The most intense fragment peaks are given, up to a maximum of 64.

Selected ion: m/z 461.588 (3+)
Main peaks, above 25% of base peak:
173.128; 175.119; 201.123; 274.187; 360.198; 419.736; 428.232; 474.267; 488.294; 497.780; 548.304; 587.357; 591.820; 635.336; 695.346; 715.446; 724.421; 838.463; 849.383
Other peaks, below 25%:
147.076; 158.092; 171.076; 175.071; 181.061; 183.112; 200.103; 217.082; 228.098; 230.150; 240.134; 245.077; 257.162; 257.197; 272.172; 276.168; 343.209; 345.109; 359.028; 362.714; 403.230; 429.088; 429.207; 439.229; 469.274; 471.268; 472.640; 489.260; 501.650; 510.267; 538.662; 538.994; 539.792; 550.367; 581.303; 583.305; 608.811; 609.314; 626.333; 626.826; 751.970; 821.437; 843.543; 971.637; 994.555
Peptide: ISSTGVNHVKANR, near certain
Mods: none | Calculated mass: 1381.7426 Da | Explained intensity: 57% | Cleavages seen: 11 of 12 | Measured neutral mass: 1381.742 Da
Annotation:
175.119	y1
360.198	y3
488.294	y4
587.357	y5
724.421	y6
362.714	y6(2+)
838.463	y7
419.736	y7(2+)
469.274	y8(2+)
994.555	y9
497.780	y9(2+)
548.304	y10(2+)
591.820	y11(2+)
635.336	y12(2+)
201.123	b2
158.092	y1-NH3
471.268	y4-NH3
821.437	y7-NH3
539.792	y10-NH3(2+)
583.305	y11-NH3(2+)
626.333	y12-H2O(2+)
626.826	y12-NH3(2+)
183.112	b2-H2O
439.229	b9-H2O(2+)
173.128	a2
147.076	int. SS-CO
175.071	int. SS

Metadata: The study's record names Homo sapiens and Doryteuthis pealeii. Proteolytic enzyme: trypsin. The spectra come from Orbitrap Exploris 480, and fragmentation was by HCD.